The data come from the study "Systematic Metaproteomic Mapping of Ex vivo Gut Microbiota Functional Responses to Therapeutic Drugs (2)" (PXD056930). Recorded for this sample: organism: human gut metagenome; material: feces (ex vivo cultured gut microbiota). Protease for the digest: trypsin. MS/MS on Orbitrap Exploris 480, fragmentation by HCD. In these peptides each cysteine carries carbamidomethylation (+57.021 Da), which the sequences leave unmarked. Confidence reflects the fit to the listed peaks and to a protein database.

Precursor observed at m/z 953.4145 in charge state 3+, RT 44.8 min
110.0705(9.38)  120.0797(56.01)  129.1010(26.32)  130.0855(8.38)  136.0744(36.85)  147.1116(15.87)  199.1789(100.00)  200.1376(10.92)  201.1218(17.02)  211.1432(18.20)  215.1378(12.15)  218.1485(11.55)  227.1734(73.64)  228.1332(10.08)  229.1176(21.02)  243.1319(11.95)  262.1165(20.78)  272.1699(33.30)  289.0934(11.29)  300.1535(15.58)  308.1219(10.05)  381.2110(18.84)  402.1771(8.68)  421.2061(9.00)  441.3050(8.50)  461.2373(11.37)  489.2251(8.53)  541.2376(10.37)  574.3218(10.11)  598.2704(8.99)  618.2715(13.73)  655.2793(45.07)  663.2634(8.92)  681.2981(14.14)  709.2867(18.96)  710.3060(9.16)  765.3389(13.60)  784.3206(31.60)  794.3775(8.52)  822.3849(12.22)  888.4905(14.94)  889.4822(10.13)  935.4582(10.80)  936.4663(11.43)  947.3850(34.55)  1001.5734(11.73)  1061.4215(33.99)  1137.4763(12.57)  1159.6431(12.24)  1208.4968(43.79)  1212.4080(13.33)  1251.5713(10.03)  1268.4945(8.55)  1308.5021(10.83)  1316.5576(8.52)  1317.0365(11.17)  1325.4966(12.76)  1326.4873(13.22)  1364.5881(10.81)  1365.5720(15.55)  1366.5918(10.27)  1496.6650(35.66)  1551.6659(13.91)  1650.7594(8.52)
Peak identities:
y1 147.1116
y2 218.1485
y3 381.2110
y4 541.2376
y5 598.2704
y6 655.2793
y7 784.3206
y8 947.3850
y9 1061.4215
y10 1208.4968
y12 1364.5881
y23++ 1316.5576
b2 227.1734
b11 1251.5713
b12 1365.5720
b14 1551.6659
b15 1650.7594
y1-H2O 129.1010
y1-NH3 130.0855
y2-H2O 200.1376
y2-NH3 201.1218
a2 199.1789
internal FN 262.1165
Imm-H 110.0705
Imm-F 120.0797
Imm-Y 136.0744
Putative peptide: LLIGDDEHGWDNEGVFNYEGGCYAK [0.99]
Precursor error: -2.6 ppm
Cleavages seen: 15 of 24
Precursor neutral mass: 2857.222 Da